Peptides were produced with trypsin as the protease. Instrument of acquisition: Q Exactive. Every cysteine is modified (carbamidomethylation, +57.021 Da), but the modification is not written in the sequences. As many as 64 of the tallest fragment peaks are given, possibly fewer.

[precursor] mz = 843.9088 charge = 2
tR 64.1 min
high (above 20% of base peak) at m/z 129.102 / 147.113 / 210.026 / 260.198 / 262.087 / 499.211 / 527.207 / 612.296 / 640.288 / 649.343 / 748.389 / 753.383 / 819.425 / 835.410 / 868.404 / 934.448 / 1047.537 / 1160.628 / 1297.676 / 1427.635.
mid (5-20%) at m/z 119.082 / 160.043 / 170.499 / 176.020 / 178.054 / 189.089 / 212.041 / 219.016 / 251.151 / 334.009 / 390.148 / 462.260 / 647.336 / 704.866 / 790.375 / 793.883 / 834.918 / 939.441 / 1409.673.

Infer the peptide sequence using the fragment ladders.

The neutral mass calculated from the precursor m/z 843.9088 and charge 2+ is 1685.803 Da.

y ions read from the C-terminal end; the starting point is water plus a proton (19.018):
y1 147.113: +128.095 = K
y2 260.198: +113.085 = L/I
y4 462.260: +202.062 = perhaps A + M, or D + S (order unknown)
y6 647.336: +185.076 = perhaps A + N, or G + Q (order unknown)
y7 748.389: +101.053 = T
y8 819.425: +71.036 = A
y9 934.448: +115.023 = D
y10 1047.537: +113.089 = L/I
y11 1160.628: +113.091 = L/I
y12 1297.676: +137.048 = H
MH+ exceeds the last y ion by 389.13, corresponding to a stretch that the mass alone does not identify

b fragments, read from the N-terminus, starting with one proton (1.007):
b2 262.087: +261.080 = perhaps C(+57.02) + T, or M(+15.99) + N (order unknown)
b3 390.148: +128.061 = Q
b4 527.207: +137.059 = H
b5 640.288: +113.081 = L/I
b6 753.383: +113.095 = L/I
b7 868.404: +115.021 = D
b8 939.441: +71.037 = A
b? 1427.635: +488.194 = a stretch that the mass alone does not identify
The gap from the last b ion to the whole peptide (MH+, less water) is 241.16, which corresponds to perhaps K + L/I (order unknown)

Sequence with mass gaps: [gap 261.080]QHLLDAT[gap 185.076][gap 202.062]LK. L = Leu or Ile.

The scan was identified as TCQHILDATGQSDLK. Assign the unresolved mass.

Gap 261.080 -> TC[+57.0215] (261.078)
Gap 185.076 -> GQ (185.080)
Gap 202.062 -> SD (202.059)
Total: 1685.804 Da calculated, 1685.803 Da from the precursor.

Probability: 0.99
Fragment annotation:
| m/z | ion |
|---|---|
| 1047.537 | y10+ |
| 640.288 | b5+ |
| 527.207 | b4+ |
| 260.198 | y2+ |
| 934.448 | y9+ |
| 819.425 | y8+ |
| 1160.628 | y11+ |
| 499.211 | a4+ |
| 147.113 | y1+ |
| 1297.676 | y12+ |
| 129.102 | y1-H2O+ |
| 835.410 | precursor-NH3++ |
| 612.296 | a5+ |
| 868.404 | b7+ |
| 1427.635 | b13+ |
| 262.087 | b2+ |
| 753.383 | b6+ |
| 748.389 | y7+ |
| 649.343 | y12++ |
| 647.336 | y6+ |
| 704.866 | y13-NH3++ |
| 939.441 | b8+ |
| 251.151 | int(HI) |
| 834.918 | precursor-H2O++ |
| 462.260 | y4+ |
| 390.148 | b3+ |